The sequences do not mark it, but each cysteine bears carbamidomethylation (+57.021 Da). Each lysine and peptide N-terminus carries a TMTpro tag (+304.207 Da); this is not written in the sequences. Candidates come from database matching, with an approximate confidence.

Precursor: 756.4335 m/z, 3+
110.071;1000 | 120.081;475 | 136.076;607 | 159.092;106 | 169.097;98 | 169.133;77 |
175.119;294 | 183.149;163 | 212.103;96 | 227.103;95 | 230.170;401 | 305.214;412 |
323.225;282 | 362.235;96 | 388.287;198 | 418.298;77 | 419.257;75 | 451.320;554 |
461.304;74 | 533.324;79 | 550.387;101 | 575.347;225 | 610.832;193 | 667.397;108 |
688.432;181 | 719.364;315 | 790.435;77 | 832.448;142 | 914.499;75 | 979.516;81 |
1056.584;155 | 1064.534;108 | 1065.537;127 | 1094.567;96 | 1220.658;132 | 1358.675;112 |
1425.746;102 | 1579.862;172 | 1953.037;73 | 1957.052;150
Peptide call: GVNLPGAAVDLPAVSEK and a sodium ion in place of a proton (+21.982 Da), position not fixed by the fragments
Confidence in the match: strong
Protein match: Pyruvate kinase PKM (PKM, P14618) | Residues: 208-224 | Protein's organism: Homo sapiens | Precursor neutral mass: 2266.279 Da
Marked peaks:
- 451.320: y1
- 667.397: y3
- 419.257: y5++
- 1579.862: y13
- 790.435: y13++
- 362.235: b1
- 461.304: b2
- 575.347: b3
- 688.432: b4
- 1220.658: b10
- 305.214: tag ion

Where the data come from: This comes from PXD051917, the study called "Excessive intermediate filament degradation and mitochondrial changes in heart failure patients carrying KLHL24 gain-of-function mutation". Species sampled: Homo sapiens. Digestion protease: trypsin. The fragmentation method was HCD, and the measurements were made on Orbitrap Exploris 480.